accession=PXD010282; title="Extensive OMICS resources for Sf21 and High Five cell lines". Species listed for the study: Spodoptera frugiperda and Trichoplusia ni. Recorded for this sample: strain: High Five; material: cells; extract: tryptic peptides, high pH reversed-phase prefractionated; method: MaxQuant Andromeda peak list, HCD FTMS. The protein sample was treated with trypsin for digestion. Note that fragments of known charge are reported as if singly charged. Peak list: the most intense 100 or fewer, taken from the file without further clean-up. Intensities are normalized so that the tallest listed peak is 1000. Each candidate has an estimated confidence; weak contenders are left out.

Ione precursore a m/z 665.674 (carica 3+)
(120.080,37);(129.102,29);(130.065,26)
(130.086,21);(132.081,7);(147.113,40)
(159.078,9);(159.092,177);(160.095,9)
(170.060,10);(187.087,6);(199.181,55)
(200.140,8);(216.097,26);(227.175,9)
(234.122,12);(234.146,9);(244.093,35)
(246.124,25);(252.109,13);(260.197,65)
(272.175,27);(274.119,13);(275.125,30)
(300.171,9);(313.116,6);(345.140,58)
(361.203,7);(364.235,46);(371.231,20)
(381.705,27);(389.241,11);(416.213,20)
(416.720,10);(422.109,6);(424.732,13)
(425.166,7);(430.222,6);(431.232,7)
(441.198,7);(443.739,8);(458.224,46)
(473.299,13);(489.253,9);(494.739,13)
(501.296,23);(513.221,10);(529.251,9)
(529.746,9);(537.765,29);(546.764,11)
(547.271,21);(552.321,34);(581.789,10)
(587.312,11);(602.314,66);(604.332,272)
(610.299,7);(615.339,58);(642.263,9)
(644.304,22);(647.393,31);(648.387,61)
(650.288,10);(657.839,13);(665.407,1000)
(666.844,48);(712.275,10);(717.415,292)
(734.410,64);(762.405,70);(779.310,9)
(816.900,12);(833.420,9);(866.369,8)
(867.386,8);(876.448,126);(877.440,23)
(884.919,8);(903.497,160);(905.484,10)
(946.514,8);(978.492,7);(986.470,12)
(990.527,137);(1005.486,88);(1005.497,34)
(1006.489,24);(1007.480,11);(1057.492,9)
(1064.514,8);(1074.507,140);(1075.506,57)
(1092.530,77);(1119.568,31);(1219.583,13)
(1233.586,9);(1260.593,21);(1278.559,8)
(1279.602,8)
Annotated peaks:
y1 147.113
y2 260.197
y3 389.241
y5 604.332
y6 717.415
y7 903.497
y8 990.527
y9 1119.568
y14++ 884.919
b2 227.175
b3 364.235
b4 501.296
b5 615.339
b6 762.405
b6++ 381.705
b7 876.448
b8 1005.486
b9 1092.530
b9++ 546.764
y1-H2O 129.102
y1-NH3 130.086
y3-H2O 371.231
y5-NH3 587.312
y7-NH3++ 443.739
b8-NH3++ 494.739
b9-H2O 1074.507
b9-H2O++ 537.765
b10-H2O 1260.593
a2 199.181
a4 473.299
a6 734.410
TN internal 216.097
NE internal 244.093
SW-CO internal 246.124
HN internal 252.109
WI-CO internal 272.175
SW internal 274.119
HH internal 275.125
WI internal 300.171
TNE internal 345.140
ITNE internal 458.224
HNFN internal 513.221
imm. F 120.080
imm. W 159.092
imm. W iso1 160.095
b8 iso1 1006.489
b9-H2O iso1 1075.506
Shortlist:
1) LLHHNFNESWITNELK (0.99)
Elemental formula: C91H135N25O26 | Theoretical neutral mass: 1994.0010 Da | Matched intensity: 59% | Neutral mass: 1994.000 Da | Order taken from the database: T12-N13